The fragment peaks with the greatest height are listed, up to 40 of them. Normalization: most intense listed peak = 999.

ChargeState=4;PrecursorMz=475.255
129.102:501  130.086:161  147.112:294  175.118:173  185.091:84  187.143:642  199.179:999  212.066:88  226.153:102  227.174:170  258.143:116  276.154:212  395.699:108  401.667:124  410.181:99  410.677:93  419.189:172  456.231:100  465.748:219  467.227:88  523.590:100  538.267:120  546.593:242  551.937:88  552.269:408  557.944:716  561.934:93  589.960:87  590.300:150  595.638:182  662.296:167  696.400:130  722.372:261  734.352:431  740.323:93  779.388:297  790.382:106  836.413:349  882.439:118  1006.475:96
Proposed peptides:
* LINNARPLTDKEQEEK, 99%
Monoisotopic mass: 1896.9905 Da | Matched intensity: 54% | Protein: Chromatin-remodeling complex ATPase chain isw-1 (isw-1, P41877) | Taxon: Caenorhabditis elegans | Measured neutral mass: 1896.991 Da
Identified fragments: y1-H2O at 129.102, y1-NH3 at 130.086, y1 at 147.112, a2 at 199.179, b2 at 227.174, y2-H2O at 258.143, y2 at 276.154, y6²⁺ at 395.699, NNAR internal at 456.231, y14³⁺ at 557.944, y15³⁺ at 595.638, y5 at 662.296, y12²⁺ at 722.372, y13²⁺ at 779.388, y6 at 790.382, y14²⁺ at 836.413

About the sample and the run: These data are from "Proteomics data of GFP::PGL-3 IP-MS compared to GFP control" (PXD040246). Taxonomy: Caenorhabditis elegans. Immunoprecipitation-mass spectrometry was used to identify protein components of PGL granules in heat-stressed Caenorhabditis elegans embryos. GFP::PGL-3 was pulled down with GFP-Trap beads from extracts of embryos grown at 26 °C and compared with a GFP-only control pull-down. For digestion, trypsin was used. Recorded with HCD fragmentation (instrument: Orbitrap Exploris 480).